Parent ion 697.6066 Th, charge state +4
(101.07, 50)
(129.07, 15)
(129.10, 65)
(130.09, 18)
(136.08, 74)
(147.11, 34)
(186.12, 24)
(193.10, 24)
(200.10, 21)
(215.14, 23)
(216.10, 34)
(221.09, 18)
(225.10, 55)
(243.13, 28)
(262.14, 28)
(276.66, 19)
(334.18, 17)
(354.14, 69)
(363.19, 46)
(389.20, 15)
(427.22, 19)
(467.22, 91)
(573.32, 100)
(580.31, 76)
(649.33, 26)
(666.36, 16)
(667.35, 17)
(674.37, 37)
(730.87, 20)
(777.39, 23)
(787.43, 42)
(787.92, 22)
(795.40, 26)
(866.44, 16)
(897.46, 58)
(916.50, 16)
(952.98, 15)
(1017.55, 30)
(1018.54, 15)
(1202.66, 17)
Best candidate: SHELISQAQGYLEEGKTEITPLTDK - almost certain, 99%
Modified residues: none; Formula: C121H195N31O44; Calculated monoisotopic mass: 2786.3974 Da; Cleavages seen: 19 of 24; Protein's organism: Salmo salar; Measured neutral mass: 2786.397 Da; Residues whose order the peaks leave open: S1-H2, G10-Y11, G15-K16, E18-I19, P21-L22
Explained peaks: 573.32 y5, 467.22 b4, 580.31 b5, 136.08 imm(Y), 354.14 b3, 129.10 y1-H2O, 897.46 y16²⁺, 225.10 b2, 101.07 imm(Q), 363.19 y3, 787.43 y14²⁺, 674.37 y6, 147.11 y1, 216.10 SQ internal, 1017.55 y9, 262.14 y2, 243.13 EL internal, 649.33 b6-H2O, 795.40 b7, 193.10 GY-CO internal, 186.12 GK internal, 777.39 b7-H2O, 215.14 IT internal, 200.10 QA internal, 730.87 y13²⁺, 427.22 PLTD internal, 221.09 GY internal, 130.09 y1-NH3, 334.18 b6²⁺, 667.35 b6, 1202.66 y11, 916.50 y8, 666.36 y12²⁺, 866.44 b8, 389.20 b7-H2O²⁺, 952.98 y17-NH3²⁺

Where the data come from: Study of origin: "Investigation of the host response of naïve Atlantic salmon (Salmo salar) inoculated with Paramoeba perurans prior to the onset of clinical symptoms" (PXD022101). This sample is of Salmo salar origin. Enzyme: trypsin. Fragmentation by HCD; spectra measured on Q Exactive.